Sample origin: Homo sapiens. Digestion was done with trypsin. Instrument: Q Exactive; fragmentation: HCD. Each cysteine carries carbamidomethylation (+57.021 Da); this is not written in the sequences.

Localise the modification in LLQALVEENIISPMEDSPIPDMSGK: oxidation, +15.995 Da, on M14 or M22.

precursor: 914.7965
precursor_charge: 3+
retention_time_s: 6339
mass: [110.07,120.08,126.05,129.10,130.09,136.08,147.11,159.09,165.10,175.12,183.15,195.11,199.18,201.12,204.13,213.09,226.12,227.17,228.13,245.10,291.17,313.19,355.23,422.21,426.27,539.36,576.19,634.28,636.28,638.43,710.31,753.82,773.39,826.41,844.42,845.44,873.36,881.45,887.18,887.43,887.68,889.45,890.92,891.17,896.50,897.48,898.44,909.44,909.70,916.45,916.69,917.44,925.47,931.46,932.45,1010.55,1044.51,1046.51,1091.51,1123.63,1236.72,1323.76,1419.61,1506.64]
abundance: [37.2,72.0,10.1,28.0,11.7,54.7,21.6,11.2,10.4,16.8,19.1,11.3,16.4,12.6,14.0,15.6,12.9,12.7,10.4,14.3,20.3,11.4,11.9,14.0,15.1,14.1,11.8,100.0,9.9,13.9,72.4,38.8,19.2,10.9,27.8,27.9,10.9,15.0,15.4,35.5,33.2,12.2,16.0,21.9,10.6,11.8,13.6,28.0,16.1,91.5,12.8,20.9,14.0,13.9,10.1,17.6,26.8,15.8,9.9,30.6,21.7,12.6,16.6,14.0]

It is M14, and not M22, that fits y6 at 634.28, y8 at 844.42 and y9 at 931.46. The residue carrying it is M14: LLQALVEENIISPM[Oxidation]EDSPIPDMSGK.

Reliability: 90%
Peak assignments: 129.10 y1-H2O, 130.09 y1-NH3, 147.11 y1, 199.18 a2, 204.13 y2, 227.17 b2, 291.17 y3, 313.19 int. LQA, 355.23 b3, 422.21 y4, 426.27 b4, 539.36 b5, 576.19 int. PM[Oxidation]EDS, 634.28 y6, 710.31 y13++, 753.82 y14++, 826.41 y8-H2O, 844.42 y8, 896.50 b8, 931.46 y9, 1010.55 b9, 1123.63 b10, 1236.72 b11, 1419.61 y13, 1506.64 y14